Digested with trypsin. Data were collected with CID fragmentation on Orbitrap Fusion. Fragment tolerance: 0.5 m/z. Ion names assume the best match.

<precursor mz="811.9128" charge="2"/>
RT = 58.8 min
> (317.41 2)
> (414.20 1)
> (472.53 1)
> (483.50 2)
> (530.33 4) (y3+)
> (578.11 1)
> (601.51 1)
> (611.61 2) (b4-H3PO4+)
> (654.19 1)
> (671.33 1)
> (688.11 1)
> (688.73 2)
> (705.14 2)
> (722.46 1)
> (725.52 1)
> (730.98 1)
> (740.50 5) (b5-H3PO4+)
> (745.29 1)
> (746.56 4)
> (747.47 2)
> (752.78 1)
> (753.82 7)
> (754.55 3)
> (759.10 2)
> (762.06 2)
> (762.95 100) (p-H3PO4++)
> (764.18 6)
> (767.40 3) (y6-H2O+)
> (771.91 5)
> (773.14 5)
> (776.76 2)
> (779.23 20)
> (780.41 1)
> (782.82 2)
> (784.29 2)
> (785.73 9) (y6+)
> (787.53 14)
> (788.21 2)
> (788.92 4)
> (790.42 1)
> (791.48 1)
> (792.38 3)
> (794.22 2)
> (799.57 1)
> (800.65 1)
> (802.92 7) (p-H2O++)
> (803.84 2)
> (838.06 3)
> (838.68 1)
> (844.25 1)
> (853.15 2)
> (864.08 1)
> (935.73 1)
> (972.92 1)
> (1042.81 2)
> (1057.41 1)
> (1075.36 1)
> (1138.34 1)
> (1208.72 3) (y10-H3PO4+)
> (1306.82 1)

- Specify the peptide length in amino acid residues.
  The peptide is 11 residues long.

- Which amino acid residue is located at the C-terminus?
  K (lysine).

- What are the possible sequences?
  (+229.16)-SPS(+79.97)QEPSAPGK(+229.16) (probable, 95%); or (+229.16)-S(+79.97)PSQEPSAPGK(+229.16) (outside chance, 5%)